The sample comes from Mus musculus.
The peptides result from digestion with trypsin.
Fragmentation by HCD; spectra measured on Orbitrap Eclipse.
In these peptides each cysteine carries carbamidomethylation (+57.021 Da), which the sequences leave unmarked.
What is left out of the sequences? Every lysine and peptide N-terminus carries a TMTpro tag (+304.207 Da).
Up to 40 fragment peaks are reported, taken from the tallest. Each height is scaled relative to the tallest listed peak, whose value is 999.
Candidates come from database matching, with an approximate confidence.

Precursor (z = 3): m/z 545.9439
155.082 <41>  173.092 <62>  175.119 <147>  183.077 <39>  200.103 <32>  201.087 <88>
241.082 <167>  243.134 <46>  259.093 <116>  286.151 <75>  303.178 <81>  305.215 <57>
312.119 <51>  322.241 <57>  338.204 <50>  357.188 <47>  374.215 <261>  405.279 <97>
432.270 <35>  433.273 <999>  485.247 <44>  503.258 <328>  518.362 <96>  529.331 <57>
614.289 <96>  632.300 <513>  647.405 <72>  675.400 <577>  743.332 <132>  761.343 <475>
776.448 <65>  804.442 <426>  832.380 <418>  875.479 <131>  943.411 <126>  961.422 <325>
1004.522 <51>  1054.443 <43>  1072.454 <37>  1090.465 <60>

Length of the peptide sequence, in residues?
Number of residues: 11.

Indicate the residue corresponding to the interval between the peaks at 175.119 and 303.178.
The residue matching the gap of 128.059 is glutamine (Q), residue mass 128.059.

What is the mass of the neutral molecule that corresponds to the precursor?
1634.810 Da, the result of (m/z minus 1.00728) times 3.

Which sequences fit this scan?
QLEEAEEEAQR
Probability: 0.99
Other contenders: none in contention

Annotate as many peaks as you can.
y1 (175.119), y2 (303.178), y3 (374.215), y4 (503.258), y5 (632.300), y6 (761.343), y7 (832.380), y8 (961.422), y9 (1090.465), b1 (433.273), b3 (675.400), b4 (804.442), b5 (875.479), b6 (1004.522), y2-NH3 (286.151), y3-NH3 (357.188), y4-H2O (485.247), y5-H2O (614.289), y6-H2O (743.332), y8-H2O (943.411), y9-H2O (1072.454), b2-NH3 (529.331), a1 (405.279), a2 (518.362), a3 (647.405), a4 (776.448), internal-EA-CO (173.092), internal-EA-H2O (183.077), internal-AQ (200.103), internal-EA (201.087), internal-EE-H2O (241.082), internal-LE (243.134), internal-EE (259.093), tag ion (305.215)

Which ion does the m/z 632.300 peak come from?
m/z 632.300, ion y5, the last 5 residues (EEAQR), charge 1+.

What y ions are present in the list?
y1, y2, y3, y4, y5, y6, y7, y8 and y9.

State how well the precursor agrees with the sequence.
Calculated m/z 545.9430 implies an error of +1.6 ppm.